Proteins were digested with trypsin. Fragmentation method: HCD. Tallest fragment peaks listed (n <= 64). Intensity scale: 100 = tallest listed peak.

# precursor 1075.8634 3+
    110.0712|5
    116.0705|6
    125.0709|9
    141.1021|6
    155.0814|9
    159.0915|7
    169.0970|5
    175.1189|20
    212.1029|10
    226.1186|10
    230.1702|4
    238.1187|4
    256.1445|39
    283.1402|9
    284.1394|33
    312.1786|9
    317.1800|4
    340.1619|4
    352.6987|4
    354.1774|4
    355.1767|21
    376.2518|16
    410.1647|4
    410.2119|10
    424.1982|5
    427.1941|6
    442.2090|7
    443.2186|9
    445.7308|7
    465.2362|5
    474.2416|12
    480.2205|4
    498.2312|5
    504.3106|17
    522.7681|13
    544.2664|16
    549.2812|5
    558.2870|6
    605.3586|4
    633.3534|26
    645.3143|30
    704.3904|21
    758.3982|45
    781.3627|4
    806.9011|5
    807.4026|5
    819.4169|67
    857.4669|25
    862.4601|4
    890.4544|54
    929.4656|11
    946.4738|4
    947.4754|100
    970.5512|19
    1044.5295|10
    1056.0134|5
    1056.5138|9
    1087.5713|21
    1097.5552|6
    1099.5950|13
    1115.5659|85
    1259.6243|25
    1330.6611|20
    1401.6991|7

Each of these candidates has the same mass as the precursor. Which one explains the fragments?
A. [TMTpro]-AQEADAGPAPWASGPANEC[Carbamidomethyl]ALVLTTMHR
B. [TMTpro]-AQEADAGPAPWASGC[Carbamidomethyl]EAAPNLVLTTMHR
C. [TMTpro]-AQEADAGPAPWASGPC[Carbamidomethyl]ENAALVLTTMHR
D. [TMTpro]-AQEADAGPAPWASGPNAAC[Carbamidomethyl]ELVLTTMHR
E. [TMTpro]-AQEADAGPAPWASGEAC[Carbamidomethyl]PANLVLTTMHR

Option D: [TMTpro]-AQEADAGPAPWASGPNAAC[Carbamidomethyl]ELVLTTMHR.

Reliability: 0.99
Identified fragments:
947.48,b7+
1115.57,b9+
819.42,b5+
890.45,b6+
758.40,y6+
256.14,int(PW-CO)
284.14,int(PW)
645.31,y5+
633.35,b3+
857.47,y7+
1259.62,y10+
355.18,int(APW)
1087.57,a9+
704.39,b4+
175.12,y1+
1330.66,y11+
970.55,y8+
504.31,b2+
376.25,b1+
544.27,y4+
1099.60,y9+
929.47,b7-H2O+
1044.53,b8+
212.10,int(PN)
226.12,int(AGP)
1056.51,y19++ isotope
443.22,y3+
312.18,y2+
283.14,int(PNA)
155.08,int(GP)
159.09,imm. W
442.21,int(PWAS)
1401.70,y12+
1097.56,b9-H2O+
141.10,int(PA-CO)
110.07,imm. H
807.40,y14++ isotope
169.10,int(PA)
1056.01,y19++
806.90,y14++
605.36,a3+
340.16,int(GPNA)
862.46,a6+
354.18,int(PNAA)